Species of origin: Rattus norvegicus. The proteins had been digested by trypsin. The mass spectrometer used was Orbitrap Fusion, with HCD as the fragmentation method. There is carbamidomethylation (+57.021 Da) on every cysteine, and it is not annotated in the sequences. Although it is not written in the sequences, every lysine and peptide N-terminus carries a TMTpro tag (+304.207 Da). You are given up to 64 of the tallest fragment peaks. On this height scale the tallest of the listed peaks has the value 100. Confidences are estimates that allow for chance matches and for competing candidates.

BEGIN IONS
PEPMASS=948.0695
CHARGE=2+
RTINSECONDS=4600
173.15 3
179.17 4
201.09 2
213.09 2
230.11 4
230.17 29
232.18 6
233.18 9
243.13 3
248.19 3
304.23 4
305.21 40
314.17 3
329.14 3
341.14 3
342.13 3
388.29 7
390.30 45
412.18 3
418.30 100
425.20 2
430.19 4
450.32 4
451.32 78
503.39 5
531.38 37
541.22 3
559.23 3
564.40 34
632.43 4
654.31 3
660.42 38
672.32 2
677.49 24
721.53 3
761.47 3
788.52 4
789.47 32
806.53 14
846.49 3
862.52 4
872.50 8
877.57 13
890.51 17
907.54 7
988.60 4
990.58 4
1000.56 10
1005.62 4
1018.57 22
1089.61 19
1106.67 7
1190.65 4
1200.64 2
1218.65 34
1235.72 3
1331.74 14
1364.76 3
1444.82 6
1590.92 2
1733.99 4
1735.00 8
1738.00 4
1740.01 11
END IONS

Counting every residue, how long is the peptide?
The peptide is 11 residues long.

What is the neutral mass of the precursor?
The value is 1894.124 Da, the product of (m/z − 1.00728) and 2.

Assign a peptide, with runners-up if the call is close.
{"LLEETQAELLK": 0.99}

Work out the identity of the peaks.
451.32 -> y1, 564.40 -> y2, 677.49 -> y3, 806.53 -> y4, 877.57 -> y5, 1005.62 -> y6, 1106.67 -> y7, 1235.72 -> y8, 1364.76 -> y9, 418.30 -> b1, 531.38 -> b2, 660.42 -> b3, 789.47 -> b4, 890.51 -> b5, 1018.57 -> b6, 1089.61 -> b7, 1218.65 -> b8, 1331.74 -> b9, 1444.82 -> b10, 788.52 -> y4-H2O, 988.60 -> y6-NH3, 872.50 -> b5-H2O, 1000.56 -> b6-H2O, 1200.64 -> b8-H2O, 390.30 -> a1, 503.39 -> a2, 632.43 -> a3, 761.47 -> a4, 862.52 -> a5, 990.58 -> a6, 1190.65 -> a8, 201.09 -> internal AE, 230.11 -> internal TQ, 243.13 -> internal LE, 314.17 -> internal AEL, 329.14 -> internal QAE, 430.19 -> internal ETQA, 305.21 -> intact tag